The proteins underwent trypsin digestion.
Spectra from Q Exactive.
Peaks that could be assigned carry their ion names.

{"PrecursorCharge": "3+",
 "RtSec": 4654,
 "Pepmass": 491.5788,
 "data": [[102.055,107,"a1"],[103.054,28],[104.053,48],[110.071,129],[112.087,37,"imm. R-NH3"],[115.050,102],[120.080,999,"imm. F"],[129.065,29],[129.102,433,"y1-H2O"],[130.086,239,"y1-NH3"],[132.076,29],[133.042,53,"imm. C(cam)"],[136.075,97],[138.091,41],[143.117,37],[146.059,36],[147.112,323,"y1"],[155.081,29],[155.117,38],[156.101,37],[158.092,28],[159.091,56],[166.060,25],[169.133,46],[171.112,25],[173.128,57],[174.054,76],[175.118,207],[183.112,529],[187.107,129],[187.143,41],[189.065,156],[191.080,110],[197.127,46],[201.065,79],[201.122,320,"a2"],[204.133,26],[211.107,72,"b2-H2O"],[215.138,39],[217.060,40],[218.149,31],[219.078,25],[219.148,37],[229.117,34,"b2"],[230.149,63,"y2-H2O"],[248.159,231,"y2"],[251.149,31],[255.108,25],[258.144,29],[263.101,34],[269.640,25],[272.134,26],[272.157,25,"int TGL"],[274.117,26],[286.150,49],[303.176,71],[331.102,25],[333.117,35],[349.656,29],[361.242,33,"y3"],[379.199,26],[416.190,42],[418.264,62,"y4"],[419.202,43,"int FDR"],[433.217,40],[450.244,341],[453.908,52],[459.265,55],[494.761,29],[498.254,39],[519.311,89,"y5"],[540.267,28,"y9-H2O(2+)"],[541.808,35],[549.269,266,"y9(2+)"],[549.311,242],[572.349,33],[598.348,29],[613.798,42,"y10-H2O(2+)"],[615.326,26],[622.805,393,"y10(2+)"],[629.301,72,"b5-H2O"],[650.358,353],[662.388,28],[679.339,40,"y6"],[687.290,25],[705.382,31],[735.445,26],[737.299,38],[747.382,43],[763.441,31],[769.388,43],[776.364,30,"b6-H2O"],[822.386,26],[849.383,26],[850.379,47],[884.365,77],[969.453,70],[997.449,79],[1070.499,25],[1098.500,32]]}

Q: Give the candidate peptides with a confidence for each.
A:
1. EVFDRFC[+57.0215]TGLTK, very high

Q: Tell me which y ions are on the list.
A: y1, y2, y3, y4, y5, y6, y9 and y10.

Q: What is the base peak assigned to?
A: m/z 120.080 = imm. F; the immonium ion of phenylalanine.

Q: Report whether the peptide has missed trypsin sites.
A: Cleavage was missed after R5, for a total of 1.

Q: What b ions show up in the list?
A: b2.